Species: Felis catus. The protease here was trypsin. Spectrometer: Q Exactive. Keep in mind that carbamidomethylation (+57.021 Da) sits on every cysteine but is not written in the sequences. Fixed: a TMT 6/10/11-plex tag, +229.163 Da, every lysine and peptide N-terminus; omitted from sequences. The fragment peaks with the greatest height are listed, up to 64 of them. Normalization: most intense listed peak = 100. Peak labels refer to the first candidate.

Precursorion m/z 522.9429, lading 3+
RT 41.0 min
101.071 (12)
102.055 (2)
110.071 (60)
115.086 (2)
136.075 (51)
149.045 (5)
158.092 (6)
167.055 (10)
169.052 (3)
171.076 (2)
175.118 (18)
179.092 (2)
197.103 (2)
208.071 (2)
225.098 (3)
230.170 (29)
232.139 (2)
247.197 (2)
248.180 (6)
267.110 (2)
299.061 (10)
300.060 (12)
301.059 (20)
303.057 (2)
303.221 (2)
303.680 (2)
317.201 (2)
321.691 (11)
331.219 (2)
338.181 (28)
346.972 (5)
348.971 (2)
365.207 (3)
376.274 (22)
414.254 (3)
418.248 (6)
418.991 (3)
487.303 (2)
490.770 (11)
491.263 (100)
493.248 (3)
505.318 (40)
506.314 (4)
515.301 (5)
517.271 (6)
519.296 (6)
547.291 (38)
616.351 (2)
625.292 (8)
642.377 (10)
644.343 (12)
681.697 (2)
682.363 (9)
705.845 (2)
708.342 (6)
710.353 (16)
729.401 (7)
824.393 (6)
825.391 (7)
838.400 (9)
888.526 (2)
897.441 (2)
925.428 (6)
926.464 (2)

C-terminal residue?
K, lysine.

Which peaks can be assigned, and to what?
376.274 y1 +K
505.318 y2 +E
642.377 y3 +H
321.691 y3++
729.401 y4 +S
365.207 y4++
317.201 b1 +S
418.248 b2 +T
547.291 b3 +E
710.353 b4 +Y
838.400 b5 +Q
487.303 y2-H2O
519.296 a3
517.271 prec-NH3+++
197.103 internal-SH-CO
225.098 internal-SH
267.110 internal-HE
101.071 Imm-Q
102.055 Imm-E
110.071 Imm-H
136.075 Imm-Y
230.170 whole tag

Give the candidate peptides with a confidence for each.
STEYQSHEK, probability 99%